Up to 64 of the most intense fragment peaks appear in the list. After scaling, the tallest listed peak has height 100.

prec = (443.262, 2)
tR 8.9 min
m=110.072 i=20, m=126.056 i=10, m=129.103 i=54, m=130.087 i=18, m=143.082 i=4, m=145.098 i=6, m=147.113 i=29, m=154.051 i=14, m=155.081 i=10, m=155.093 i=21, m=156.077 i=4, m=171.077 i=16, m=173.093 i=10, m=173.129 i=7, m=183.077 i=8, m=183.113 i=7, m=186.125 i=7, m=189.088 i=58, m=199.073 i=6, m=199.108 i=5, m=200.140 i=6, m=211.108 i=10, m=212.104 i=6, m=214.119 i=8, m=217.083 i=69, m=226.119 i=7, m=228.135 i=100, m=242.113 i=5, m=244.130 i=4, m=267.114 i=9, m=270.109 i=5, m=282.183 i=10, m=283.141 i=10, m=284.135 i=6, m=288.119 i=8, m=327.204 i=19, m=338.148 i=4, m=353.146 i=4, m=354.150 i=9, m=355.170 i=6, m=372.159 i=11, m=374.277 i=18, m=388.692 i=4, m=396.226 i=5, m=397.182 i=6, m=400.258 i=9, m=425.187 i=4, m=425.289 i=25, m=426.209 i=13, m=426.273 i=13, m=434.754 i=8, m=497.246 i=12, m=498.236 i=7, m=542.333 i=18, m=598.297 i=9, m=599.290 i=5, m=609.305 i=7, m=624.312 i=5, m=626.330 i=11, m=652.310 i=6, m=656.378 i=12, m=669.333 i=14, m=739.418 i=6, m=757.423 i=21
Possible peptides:
#1 KTNPNAIK (0.90)
Bonds covered: 5 of 7
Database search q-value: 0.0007
Source protein: Phosphoenolpyruvate carboxykinase, cytosolic [GTP] (PCK1, P35558)
Location: 342-349
Organism: Homo sapiens
Fragment assignments:
y1 147.113
y5 542.333
y6 656.378
y7 757.423
b6 626.330
b7 739.418
y1-H2O 129.103
y1-NH3 130.087
b6-NH3 609.305
prec-NH3++ 434.754

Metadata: Organism(s): Homo sapiens. The protease here was trypsin. Acquired on Q Exactive with HCD.